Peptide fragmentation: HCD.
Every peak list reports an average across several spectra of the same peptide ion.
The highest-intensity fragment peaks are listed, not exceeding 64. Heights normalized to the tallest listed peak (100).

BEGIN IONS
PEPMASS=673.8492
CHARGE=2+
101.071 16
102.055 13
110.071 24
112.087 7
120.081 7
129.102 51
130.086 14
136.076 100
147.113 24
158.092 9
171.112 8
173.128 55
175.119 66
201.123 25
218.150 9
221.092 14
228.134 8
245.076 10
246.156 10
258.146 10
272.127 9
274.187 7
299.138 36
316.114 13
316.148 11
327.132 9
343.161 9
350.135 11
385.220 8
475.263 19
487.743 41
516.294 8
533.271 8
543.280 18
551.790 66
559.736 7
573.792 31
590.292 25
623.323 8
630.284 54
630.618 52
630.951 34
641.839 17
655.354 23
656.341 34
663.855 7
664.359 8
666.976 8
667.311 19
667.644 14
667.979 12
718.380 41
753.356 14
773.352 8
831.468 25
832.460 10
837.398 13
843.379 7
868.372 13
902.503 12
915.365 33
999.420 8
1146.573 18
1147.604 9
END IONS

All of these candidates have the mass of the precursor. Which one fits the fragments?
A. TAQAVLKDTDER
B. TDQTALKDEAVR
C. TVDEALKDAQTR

(C)
Series b and y, matched ions: 2 for A, 3 for B and 11 for C.

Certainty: very strong
Peak annotations: 101.071 imm Q | 102.055 imm E | 112.087 imm R-NH3 | 158.092 y1-NH3 | 173.128 a2 | 175.119 y1 | 201.123 b2 | 316.114 DEA internal | 316.148 b3 | 475.263 y4 | 573.792 y10^2+ | 590.292 y5 | 623.323 y11^2+ | 718.380 y6 | 831.468 y7 | 832.460 y7 13C | 902.503 y8 | 1146.573 y10